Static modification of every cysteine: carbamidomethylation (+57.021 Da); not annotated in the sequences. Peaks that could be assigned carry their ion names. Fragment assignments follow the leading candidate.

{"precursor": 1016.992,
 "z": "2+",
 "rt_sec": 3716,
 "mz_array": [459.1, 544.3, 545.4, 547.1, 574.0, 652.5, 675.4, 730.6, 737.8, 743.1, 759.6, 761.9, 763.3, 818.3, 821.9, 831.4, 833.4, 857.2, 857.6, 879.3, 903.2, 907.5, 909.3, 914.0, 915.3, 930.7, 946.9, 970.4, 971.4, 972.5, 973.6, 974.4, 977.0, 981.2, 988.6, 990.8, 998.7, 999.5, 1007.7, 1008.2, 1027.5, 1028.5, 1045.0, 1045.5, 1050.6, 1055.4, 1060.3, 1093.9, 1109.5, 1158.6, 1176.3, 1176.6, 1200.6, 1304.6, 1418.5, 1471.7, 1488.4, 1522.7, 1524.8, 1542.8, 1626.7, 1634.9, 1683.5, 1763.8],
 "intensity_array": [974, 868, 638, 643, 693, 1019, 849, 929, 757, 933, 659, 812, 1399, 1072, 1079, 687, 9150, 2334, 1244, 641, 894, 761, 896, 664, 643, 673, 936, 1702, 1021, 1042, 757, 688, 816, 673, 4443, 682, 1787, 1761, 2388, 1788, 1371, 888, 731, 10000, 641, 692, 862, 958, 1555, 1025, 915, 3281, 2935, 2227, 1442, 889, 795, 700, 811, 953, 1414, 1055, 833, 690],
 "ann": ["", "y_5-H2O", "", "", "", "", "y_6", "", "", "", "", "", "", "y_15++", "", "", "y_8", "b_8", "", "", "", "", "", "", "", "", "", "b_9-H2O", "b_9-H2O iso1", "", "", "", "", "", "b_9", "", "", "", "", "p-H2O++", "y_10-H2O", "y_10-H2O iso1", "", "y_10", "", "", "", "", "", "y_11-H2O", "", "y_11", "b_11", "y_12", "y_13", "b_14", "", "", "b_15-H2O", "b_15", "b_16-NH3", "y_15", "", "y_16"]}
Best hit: VGLEDTNKMPDGTLATNEK
Confidence: 99%
Mods: none; Matched intensity: 58%

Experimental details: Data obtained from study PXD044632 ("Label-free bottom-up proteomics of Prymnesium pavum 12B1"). Derived from Prymnesium parvum. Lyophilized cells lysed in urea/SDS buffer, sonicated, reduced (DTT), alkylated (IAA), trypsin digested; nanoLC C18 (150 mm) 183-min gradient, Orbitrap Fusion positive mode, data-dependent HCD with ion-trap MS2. Sample conditions: strain: 12B1; material: lyophilized cell pellet; extract: tryptic peptides (urea/SDS lysate). The protein sample was treated with trypsin for digestion. Spectra were acquired by CID fragmentation; the instrument was Orbitrap Fusion. Expect fragment mass errors of up to 0.5 m/z.